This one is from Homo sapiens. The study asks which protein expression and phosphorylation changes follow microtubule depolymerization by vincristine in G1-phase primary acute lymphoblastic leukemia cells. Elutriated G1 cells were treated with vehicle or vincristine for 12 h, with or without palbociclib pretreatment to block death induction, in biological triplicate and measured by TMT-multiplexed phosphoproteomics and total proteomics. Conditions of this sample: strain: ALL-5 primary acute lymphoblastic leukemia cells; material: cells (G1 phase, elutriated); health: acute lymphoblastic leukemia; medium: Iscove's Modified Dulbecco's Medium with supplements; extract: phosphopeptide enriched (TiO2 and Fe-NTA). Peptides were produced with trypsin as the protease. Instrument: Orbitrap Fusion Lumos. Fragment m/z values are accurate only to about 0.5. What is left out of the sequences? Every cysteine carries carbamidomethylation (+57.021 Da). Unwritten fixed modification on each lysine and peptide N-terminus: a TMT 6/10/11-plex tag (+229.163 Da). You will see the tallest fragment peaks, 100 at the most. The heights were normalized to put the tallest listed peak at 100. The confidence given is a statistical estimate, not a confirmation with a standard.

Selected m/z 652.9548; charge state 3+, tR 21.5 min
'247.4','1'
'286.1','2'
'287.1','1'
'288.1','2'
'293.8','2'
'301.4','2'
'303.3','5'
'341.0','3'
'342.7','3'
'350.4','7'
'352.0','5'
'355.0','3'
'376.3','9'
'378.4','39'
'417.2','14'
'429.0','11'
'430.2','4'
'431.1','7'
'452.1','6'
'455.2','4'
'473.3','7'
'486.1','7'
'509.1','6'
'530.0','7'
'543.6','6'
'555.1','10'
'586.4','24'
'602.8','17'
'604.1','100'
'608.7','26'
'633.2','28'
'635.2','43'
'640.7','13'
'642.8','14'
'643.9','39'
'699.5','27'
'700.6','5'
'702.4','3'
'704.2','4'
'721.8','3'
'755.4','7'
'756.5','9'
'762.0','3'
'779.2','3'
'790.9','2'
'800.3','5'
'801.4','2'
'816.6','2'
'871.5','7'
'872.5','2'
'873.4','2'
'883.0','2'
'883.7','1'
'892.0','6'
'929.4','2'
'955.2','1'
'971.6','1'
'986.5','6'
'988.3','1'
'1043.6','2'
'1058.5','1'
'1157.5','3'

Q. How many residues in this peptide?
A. Peptide length = 15 residues.

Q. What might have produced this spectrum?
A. NELLGDDGNS(+79.97)SENQR, strong; else NELLGDDGNSS(+79.97)ENQR, very weak

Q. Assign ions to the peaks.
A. 303.3 is y2, 417.2 is y3, 455.2 is b2-H2O, 473.3 is b2, 543.6 is y9++, 586.4 is b3, 633.2 is y5, 699.5 is b4, 700.6 is b4 isotope, 702.4 is y6-H3PO4, 721.8 is b12-H3PO4++, 756.5 is b5, 800.3 is y6, 801.4 is y6 isotope, 871.5 is b6, 872.5 is b6 isotope, 883.0 is b14-H2O++, 892.0 is b14++, 986.5 is b7, 1043.6 is b8, 1157.5 is b9

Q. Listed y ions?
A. y2, y3, y5, y6 and y9.

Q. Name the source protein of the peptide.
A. Vesicle transport through interaction with t-SNAREs homolog 1A (VTI1A, Q96AJ9), residues 101 to 115.